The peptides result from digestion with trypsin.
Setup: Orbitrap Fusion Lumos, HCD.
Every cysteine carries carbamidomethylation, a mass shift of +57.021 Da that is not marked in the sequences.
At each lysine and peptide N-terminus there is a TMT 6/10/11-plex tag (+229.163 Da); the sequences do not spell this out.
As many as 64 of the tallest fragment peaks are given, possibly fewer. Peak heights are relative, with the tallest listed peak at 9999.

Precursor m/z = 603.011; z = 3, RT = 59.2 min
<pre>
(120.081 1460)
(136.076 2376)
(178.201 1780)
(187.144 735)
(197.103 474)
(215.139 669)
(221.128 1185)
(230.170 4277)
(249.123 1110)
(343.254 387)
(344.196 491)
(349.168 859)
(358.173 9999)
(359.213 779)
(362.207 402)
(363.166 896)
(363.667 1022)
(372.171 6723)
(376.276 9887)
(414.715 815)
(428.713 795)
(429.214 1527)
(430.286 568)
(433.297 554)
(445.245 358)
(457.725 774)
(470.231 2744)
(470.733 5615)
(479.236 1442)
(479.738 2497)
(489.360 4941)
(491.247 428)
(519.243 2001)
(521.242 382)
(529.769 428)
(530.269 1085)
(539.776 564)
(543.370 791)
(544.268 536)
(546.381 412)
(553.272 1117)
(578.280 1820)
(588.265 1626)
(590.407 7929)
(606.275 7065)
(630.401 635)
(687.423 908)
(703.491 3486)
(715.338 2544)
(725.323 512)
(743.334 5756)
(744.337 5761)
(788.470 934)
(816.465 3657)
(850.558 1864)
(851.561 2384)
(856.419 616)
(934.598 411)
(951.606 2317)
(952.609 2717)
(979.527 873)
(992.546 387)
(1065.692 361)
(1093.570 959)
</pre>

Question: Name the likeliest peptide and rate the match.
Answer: ECSHITFLTIK
Chance of being right: 99%

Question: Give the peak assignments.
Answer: 120.081 imm(F), 187.144 int. IT-CO, 215.139 int. IT, 221.128 int. TF-CO, 230.170 cleaved tag, 249.123 int. TF, 344.196 int. ITF-H2O, 359.213 b1, 362.207 int. ITF, 363.166 b4-H2O 2+, 372.171 b4 2+, 376.276 y1, 428.713 b5 2+, 470.231 b6-H2O 2+, 479.236 b6 2+, 489.360 y2, 491.247 a2, 519.243 b2, 578.280 a3, 588.265 b3-H2O, 590.407 y3, 606.275 b3, 703.491 y4, 715.338 a4, 725.323 b4-H2O, 743.334 b4, 850.558 y5, 856.419 b5, 951.606 y6, 952.609 y6 isotope

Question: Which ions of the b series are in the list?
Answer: b1, b2, b3, b4, b5 and b6.

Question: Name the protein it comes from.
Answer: Lysosomal protective protein (Ctsa, P16675), residues 437 to 447.

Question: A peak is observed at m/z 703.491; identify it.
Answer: The peak at m/z 703.491 is the ion y4, which here means the last 4 residues (LTIK), charge 1+.

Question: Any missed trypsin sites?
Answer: Zero.